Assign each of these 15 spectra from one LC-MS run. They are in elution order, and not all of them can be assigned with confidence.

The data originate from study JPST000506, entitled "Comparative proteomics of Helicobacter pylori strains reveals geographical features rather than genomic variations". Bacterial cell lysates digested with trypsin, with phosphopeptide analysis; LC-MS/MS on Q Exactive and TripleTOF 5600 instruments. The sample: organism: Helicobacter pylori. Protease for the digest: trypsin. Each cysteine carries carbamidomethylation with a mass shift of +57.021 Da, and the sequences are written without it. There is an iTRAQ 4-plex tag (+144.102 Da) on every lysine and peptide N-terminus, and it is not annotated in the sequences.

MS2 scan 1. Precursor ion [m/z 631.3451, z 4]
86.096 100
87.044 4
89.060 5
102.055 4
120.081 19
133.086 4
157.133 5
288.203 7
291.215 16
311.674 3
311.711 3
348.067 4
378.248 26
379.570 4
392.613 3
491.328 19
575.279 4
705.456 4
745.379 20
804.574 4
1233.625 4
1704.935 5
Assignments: y1+ at 291.215; y2+ at 378.248; y3+ at 491.328; y5+ at 705.456; b4+ at 575.279; b6+ at 745.379; Imm-L/I at 86.096; Imm-E at 102.055
Best candidate: EVSDGIIAPGYEEEALTILSK, probability 0.90
Modifications: only the fixed ones
Formula: C107[13C]6H184N24[15N]2O38
Matched intensity: 72%

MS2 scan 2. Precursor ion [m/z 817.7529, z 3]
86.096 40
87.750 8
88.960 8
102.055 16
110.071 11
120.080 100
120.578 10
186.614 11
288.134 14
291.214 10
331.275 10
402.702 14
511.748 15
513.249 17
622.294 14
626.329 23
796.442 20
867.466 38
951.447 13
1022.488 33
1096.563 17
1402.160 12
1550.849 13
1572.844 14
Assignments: y4+ at 513.249; y5+ at 626.329; y7+ at 796.442; y8+ at 867.466; y11+ at 1096.563; b4+ at 622.294; b7+ at 951.447; b8+ at 1022.488; Imm-L/I at 86.096; Imm-E at 102.055; Imm-H at 110.071; Imm-F at 120.080
Best candidate: NFESLSEAFSVASAAAVLSHNR, probability 0.90
Modifications: only the fixed ones
Formula: C104[13C]3H167N30[15N]O35
Matched intensity: 71%

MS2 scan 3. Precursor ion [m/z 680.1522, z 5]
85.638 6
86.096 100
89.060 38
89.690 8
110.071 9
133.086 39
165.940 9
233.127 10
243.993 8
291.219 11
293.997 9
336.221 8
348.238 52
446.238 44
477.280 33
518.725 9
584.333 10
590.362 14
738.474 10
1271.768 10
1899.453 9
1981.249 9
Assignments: y1+ at 291.219; y2+ at 348.238; y3+ at 477.280; y4+ at 590.362; b3+ at 446.238; Imm-L/I at 86.096; Imm-H at 110.071
Best candidate: SVDPNTASPYASYLQYGHIAGIDEILEGK, probability 0.60; other, probability 0.40

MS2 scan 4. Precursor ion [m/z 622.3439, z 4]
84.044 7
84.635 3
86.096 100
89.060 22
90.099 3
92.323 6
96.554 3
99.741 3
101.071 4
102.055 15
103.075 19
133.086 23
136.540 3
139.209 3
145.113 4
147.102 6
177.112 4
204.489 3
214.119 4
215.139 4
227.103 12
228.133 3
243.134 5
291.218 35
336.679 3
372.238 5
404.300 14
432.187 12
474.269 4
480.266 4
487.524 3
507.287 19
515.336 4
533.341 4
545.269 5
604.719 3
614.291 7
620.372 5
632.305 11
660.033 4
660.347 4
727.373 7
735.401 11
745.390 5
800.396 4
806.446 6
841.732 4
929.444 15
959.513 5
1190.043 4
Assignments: y1+ at 291.218; y2+ at 404.300; y3+ at 533.341; y7+ at 959.513; y7++ at 480.266; b3+ at 432.187; b4+ at 545.269; b5+ at 632.305; b6+ at 745.390; y3-H2O+ at 515.336; y13-NH3++ at 806.446; b5-H2O+ at 614.291; b6-H2O+ at 727.373; internal NV at 214.119; internal TL at 215.139; internal PE at 227.103; internal LN at 228.133; internal LE at 243.134; Imm-E-H2O at 84.044; Imm-L/I at 86.096; Imm-E at 102.055
Best candidate: DGDISILELNVTLPEAEELK, probability 0.90
Modifications: only the fixed ones
Formula: C104[13C]6H184N24[15N]2O38
Matched intensity: 58%

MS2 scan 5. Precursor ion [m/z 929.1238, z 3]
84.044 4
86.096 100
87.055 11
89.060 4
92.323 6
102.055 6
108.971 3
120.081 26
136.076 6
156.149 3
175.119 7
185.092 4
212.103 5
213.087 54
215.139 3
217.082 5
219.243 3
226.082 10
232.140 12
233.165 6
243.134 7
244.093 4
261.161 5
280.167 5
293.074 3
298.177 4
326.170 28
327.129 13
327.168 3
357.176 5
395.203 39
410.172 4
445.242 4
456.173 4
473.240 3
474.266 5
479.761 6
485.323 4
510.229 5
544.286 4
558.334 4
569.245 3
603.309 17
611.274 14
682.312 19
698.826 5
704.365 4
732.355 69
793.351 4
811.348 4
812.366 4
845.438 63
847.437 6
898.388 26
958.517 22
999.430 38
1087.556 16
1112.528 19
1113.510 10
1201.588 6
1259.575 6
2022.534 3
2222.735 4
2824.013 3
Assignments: y1+ at 175.119; y2+ at 232.140; y3+ at 395.203; y4+ at 510.229; y5+ at 611.274; y6+ at 682.312; y7+ at 811.348; y8+ at 898.388; y9+ at 999.430; y10+ at 1112.528; y11+ at 1259.575; b3+ at 474.266; b4+ at 603.309; b5+ at 732.355; b6+ at 845.438; b7+ at 958.517; b8+ at 1087.556; b9+ at 1201.588; y7-H2O+ at 793.351; internal PD-CO at 185.092; internal NP at 212.103; internal PD at 213.087; internal LT at 215.139; internal SE at 217.082; internal EN-H2O at 226.082; internal LF-CO at 233.165; internal EI at 243.134; internal EN at 244.093; internal LF at 261.161; internal PDL at 326.170; internal NPD at 327.129; internal LEN at 357.176; internal ENPD at 456.173; internal PDLF at 473.240; Imm-E-H2O at 84.044; Imm-L/I at 86.096; Imm-N at 87.055; Imm-E at 102.055; Imm-F at 120.081; Imm-Y at 136.076
Best candidate: LSEEEILENPDLFLTSEATDYGR, probability 0.99
Modifications: only the fixed ones
Formula: C119[13C]3H189N28[15N]O45
Matched intensity: 87%

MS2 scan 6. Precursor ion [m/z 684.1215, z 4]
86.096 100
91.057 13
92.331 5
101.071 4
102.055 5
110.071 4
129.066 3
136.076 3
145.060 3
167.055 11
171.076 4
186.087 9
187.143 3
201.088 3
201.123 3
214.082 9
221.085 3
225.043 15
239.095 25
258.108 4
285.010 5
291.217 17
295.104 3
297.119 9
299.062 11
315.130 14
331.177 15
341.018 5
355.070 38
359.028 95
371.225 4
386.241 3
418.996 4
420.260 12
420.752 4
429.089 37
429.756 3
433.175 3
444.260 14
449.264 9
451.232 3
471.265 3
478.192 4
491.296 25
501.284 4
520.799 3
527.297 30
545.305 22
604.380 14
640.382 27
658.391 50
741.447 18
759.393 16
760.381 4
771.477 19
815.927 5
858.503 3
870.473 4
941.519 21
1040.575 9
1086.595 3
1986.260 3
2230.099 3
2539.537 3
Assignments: y1+ at 291.217; y2+ at 420.260; y3+ at 491.296; y4+ at 604.380; y5+ at 741.447; y5++ at 371.225; y6+ at 870.473; y7+ at 941.519; y7++ at 471.265; y8+ at 1040.575; y8++ at 520.799; y13++ at 759.393; y14++ at 815.927; b2+ at 331.177; b3+ at 444.260; b4+ at 545.305; b5+ at 658.391; b6+ at 771.477; b7+ at 858.503; b4-H2O+ at 527.297; b5-H2O+ at 640.382; internal GA-CO at 101.071; internal GA at 129.066; internal SG at 145.060; internal GGA at 186.087; internal AE at 201.088; internal IS at 201.123; internal GAE at 258.108; internal GGAE at 315.130; internal AEHL at 451.232; Imm-L/I at 86.096; Imm-E at 102.055; Imm-H at 110.071; Imm-Y at 136.076
Best candidate: ADITLISGSTLGGAEYVAEHLAEK, probability 0.99
Modifications: only the fixed ones
Formula: C115[13C]6H197N29[15N]2O40
Matched intensity: 59%

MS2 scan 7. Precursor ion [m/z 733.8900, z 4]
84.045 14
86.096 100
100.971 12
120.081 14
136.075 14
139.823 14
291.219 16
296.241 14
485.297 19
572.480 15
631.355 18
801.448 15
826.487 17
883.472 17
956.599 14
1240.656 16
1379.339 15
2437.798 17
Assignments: y1+ at 291.219; y3+ at 485.297; y6+ at 826.487; y13++ at 801.448; b5+ at 631.355; Imm-E-H2O at 84.045; Imm-L/I at 86.096; Imm-F at 120.081
Best candidate: ATSNLTQENMPTLFVESVLEVHGK, probability 0.60; other, probability 0.40

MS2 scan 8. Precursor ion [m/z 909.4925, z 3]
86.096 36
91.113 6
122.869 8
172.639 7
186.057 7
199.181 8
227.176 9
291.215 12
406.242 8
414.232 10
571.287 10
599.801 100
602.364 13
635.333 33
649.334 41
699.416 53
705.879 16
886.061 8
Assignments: y1+ at 291.215; y2+ at 406.242; y4+ at 602.364; y5+ at 699.416; b6++ at 414.232; b9++ at 571.287; b10++ at 599.801; b11++ at 649.334; b12++ at 705.879; internal IL-CO at 199.181; internal IL at 227.176; Imm-L/I at 86.096
Best candidate: FHGILDQGEGVLIIFDEPPVDK, probability 0.90
Modifications: only the fixed ones
Formula: C121[13C]6H196N28[15N]2O36
Matched intensity: 82%

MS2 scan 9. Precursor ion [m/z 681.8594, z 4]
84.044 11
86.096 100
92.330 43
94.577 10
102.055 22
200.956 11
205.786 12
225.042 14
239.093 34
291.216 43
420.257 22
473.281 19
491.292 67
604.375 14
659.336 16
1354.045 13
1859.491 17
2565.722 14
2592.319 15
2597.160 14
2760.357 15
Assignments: y1+ at 291.216; y2+ at 420.257; y3+ at 491.292; y4+ at 604.375; b3+ at 473.281; b5+ at 659.336; Imm-E-H2O at 84.044; Imm-L/I at 86.096; Imm-E at 102.055
Best candidate: SLQADTTNTDTALTTLEEALAEK, probability 0.90
Modifications: only the fixed ones
Formula: C109[13C]6H194N28[15N]2O45
Matched intensity: 60%

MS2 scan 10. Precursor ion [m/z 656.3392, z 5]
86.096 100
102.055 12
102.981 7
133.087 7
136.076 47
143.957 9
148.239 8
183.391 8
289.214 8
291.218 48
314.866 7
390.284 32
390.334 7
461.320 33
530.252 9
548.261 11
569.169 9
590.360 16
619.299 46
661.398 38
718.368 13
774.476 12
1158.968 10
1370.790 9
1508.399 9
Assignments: y1+ at 291.218; y2+ at 390.284; y3+ at 461.320; y4+ at 590.360; y5+ at 661.398; y6+ at 774.476; b4+ at 548.261; b5+ at 619.299; b6+ at 718.368; b4-H2O+ at 530.252; Imm-L/I at 86.096; Imm-E at 102.055; Imm-Y at 136.076
Best candidate: GMNTAVGDEGGYAPNLGSNAEALAVIAEAVK, probability 0.90
Modifications: only the fixed ones
Formula: C135[13C]6H229N37[15N]2O48S
Matched intensity: 81%

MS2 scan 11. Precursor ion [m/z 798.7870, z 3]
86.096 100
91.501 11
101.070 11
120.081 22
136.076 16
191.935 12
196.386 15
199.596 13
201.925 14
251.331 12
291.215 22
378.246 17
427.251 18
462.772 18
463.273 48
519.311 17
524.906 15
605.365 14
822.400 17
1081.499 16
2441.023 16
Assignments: y1+ at 291.215; y2+ at 378.246; y4+ at 605.365; b6++ at 427.251; b7++ at 462.772; b8++ at 519.311; Imm-L/I at 86.096; Imm-Q at 101.070; Imm-F at 120.081; Imm-Y at 136.076
Best candidate: RPVVEQALYQFSNLLNSK, probability 0.90
Modifications: only the fixed ones
Formula: C103[13C]6H176N28[15N]2O30
Matched intensity: 57%

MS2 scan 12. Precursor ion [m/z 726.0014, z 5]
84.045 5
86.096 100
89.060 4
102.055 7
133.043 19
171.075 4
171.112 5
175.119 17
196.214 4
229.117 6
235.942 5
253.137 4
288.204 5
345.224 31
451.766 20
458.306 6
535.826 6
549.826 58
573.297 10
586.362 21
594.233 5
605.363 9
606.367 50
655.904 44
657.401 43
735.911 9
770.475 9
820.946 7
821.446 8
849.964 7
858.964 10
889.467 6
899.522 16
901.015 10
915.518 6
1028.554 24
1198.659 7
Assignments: y1+ at 175.119; y2+ at 288.204; y3+ at 345.224; y4+ at 458.306; y5+ at 586.362; y6+ at 657.401; y7+ at 770.475; y8+ at 899.522; y9+ at 1028.554; y11+ at 1198.659; b4+ at 573.297; b6++ at 451.766; b8++ at 549.826; b9++ at 606.367; b10++ at 655.904; b11++ at 735.911; b13-H2O++ at 820.946; b13-NH3++ at 821.446; b14-NH3++ at 849.964; internal GI at 171.112; internal LD at 229.117; Imm-E-H2O at 84.045; Imm-L/I at 86.096; Imm-E at 102.055; Imm-C(cam) at 133.043
Best candidate: AELDGKPVIVCSTGIGGPSTSIAVEELAQLGIR, probability 0.99
Modifications: only the fixed ones
Formula: C152[13C]6H269N41[15N]2O51S
Matched intensity: 88%

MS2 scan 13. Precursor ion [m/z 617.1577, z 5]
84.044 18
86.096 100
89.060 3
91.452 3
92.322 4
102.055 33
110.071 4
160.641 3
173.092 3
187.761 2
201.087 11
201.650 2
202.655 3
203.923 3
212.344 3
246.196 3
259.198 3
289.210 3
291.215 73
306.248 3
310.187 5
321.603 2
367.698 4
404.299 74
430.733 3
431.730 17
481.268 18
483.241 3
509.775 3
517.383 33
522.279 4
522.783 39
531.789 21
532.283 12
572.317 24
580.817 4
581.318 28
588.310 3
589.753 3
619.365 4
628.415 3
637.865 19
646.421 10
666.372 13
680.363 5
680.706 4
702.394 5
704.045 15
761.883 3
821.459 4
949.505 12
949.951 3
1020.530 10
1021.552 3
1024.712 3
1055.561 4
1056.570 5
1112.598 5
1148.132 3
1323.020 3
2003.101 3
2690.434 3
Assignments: y1+ at 291.215; y2+ at 404.299; y2++ at 202.655; y3+ at 517.383; y3++ at 259.198; y4+ at 646.421; b3+ at 619.365; b3++ at 310.187; b4++ at 367.698; b5++ at 431.730; b6++ at 481.268; b7++ at 531.789; b8++ at 581.318; b9++ at 637.865; b10++ at 666.372; b17+++ at 680.363; b18++ at 1055.561; b18+++ at 704.045; y4-H2O+ at 628.415; b7-H2O++ at 522.783; b8-H2O++ at 572.317; b14-H2O++ at 821.459; internal EA-CO at 173.092; internal EA at 201.087; Imm-E-H2O at 84.044; Imm-L/I at 86.096; Imm-E at 102.055; Imm-H at 110.071
Best candidate: SKDDQVTVIGAGVTLHEALAAAELLK, probability 0.99
Modifications: only the fixed ones
Formula: C128[13C]9H233N34[15N]3O42
Matched intensity: 82%

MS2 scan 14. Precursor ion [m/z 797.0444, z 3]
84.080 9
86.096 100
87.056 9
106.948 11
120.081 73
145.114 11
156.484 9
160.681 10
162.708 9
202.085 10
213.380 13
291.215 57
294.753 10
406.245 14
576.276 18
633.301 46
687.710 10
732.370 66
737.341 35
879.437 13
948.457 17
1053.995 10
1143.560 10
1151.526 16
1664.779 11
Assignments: y1+ at 291.215; y2+ at 406.245; y5+ at 737.341; b4+ at 633.301; b5+ at 732.370; b6+ at 879.437; b7-H2O+ at 948.457; Imm-L/I at 86.096; Imm-N at 87.056; Imm-F at 120.081
Best candidate: MVEEVFSNAIDCLSDEDK, probability 0.90
Modifications: only the fixed ones
Formula: C95[13C]6H161N23[15N]2O37S2
Matched intensity: 72%

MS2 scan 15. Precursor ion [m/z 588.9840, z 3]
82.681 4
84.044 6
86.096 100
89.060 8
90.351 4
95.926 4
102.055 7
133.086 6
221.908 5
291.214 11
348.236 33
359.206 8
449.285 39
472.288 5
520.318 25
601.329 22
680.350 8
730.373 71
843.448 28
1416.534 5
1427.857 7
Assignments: y1+ at 291.214; y2+ at 348.236; y3+ at 449.285; y4+ at 520.318; y5+ at 680.350; b2+ at 359.206; b3+ at 472.288; b4+ at 601.329; b5+ at 730.373; b6+ at 843.448; Imm-E-H2O at 84.044; Imm-L/I at 86.096; Imm-E at 102.055
Best candidate: VDLEELIECATGK, probability 0.99
Modifications: only the fixed ones
Formula: C70[13C]6H129N17[15N]2O26S
Matched intensity: 89%